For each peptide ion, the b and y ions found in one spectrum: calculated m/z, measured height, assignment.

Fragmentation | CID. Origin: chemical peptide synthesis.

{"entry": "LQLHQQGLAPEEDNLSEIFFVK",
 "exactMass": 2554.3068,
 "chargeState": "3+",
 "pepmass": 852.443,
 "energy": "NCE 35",
 "Mz": [393.250, 459.761, 495.280, 540.318, 608.328, 653.402, 672.849, 730.362, 748.410, 782.445, 783.888, 787.384, 805.432, 819.406, 843.926, 869.477, 887.442, 904.459, 918.516, 951.963, 982.561, 989.553, 1008.505, 1032.518, 1082.039, 1096.604, 1101.047, 1155.574, 1157.589, 1205.108, 1211.631, 1340.673, 1566.769],
 "ab": [40, 10, 30, 100, 20, 40, 30, 20, 30, 40, 999, 70, 20, 260, 30, 230, 20, 20, 150, 40, 50, 619, 120, 10, 90, 40, 10, 50, 20, 90, 50, 20, 60],
 "ann": ["y3", "b8^2", "b9^2", "y4", "b11^2", "y5", "b12^2", "b13^2", "b6", "y6", "y13^2", "b14^2", "b7", "y14^2", "b15^2", "y7", "b16^2", "y16^2", "b8", "b17^2", "y8", "b9", "b18^2", "y18^2", "b19^2", "y9", "y19^2", "b20^2", "y20^2", "b21^2", "y10", "y11", "y13"]}

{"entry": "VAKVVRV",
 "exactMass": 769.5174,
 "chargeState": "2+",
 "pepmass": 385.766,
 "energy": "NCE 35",
 "Mz": [118.086, 171.113, 199.642, 274.187, 299.208, 300.713, 327.227, 336.232, 373.256, 398.276, 472.324, 497.345, 600.419, 653.446, 671.456],
 "ab": [20, 80, 70, 30, 70, 999, 220, 829, 390, 170, 579, 10, 320, 80, 60],
 "ann": ["y1", "b2", "b4^2", "y2", "b3", "y5^2", "b6^2", "y6^2", "y3", "b4", "y4", "b5", "y5", "b6", "y6"]}

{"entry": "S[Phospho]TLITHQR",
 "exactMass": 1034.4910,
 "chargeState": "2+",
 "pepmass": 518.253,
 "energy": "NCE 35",
 "Mz": [175.119, 269.053, 271.146, 303.178, 327.688, 367.168, 382.137, 384.230, 434.754, 440.236, 495.221, 541.284, 596.269, 654.368, 733.328, 767.452, 861.387],
 "ab": [70, 20, 30, 280, 170, 10, 340, 310, 649, 330, 150, 999, 20, 719, 80, 40, 40],
 "ann": ["y1", "b2", "y4^2", "y2", "y5^2", "b6^2", "b3", "y6^2", "y7^2", "y3", "b4", "y4", "b5", "y5", "b6", "y6", "b7"]}

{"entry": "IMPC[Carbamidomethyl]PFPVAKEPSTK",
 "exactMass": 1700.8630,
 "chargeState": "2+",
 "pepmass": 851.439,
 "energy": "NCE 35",
 "Mz": [432.245, 478.774, 502.215, 600.835, 680.850, 689.383, 729.376, 746.336, 760.420, 778.386, 794.897, 843.389, 956.541, 1200.662, 1270.632, 1457.746],
 "ab": [40, 10, 30, 40, 20, 10, 999, 10, 20, 10, 50, 50, 70, 180, 30, 40],
 "ann": ["y4", "y9^2", "b4", "y11^2", "y12^2", "y6", "y13^2", "b6", "y7", "b14^2", "y14^2", "b7", "y9", "y11", "b11", "y13"]}

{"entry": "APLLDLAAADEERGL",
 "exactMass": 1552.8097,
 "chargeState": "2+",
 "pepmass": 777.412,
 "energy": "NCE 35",
 "Mz": [282.181, 345.224, 395.265, 466.228, 474.267, 510.292, 603.310, 623.376, 683.354, 693.367, 694.413, 711.865, 718.337, 741.894, 765.451, 789.374, 836.488, 860.411, 931.448, 951.515, 1044.532, 1080.557, 1159.559, 1209.600, 1272.643, 1385.727],
 "ab": [50, 60, 90, 20, 130, 210, 240, 250, 320, 30, 390, 140, 470, 150, 190, 679, 210, 999, 799, 130, 350, 70, 470, 50, 190, 60],
 "ann": ["b3", "y3", "b4", "y9^2", "y4", "b5", "y5", "b6", "b13^2", "y13^2", "b7", "b14^2", "y6", "y14^2", "b8", "y7", "b9", "y8", "y9", "b10", "y10", "b11", "y11", "b12", "y12", "y13"]}

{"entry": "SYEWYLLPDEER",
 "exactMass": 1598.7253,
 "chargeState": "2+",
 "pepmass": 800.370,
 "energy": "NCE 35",
 "Mz": [380.145, 433.204, 548.231, 566.225, 645.284, 675.322, 729.288, 756.854, 758.368, 842.372, 871.452, 955.456, 1034.515, 1220.595],
 "ab": [20, 10, 50, 50, 999, 30, 100, 10, 420, 180, 260, 370, 160, 70],
 "ann": ["b3", "y3", "y4", "b4", "y5", "y10^2", "b5", "y11^2", "y6", "b6", "y7", "b7", "y8", "y9"]}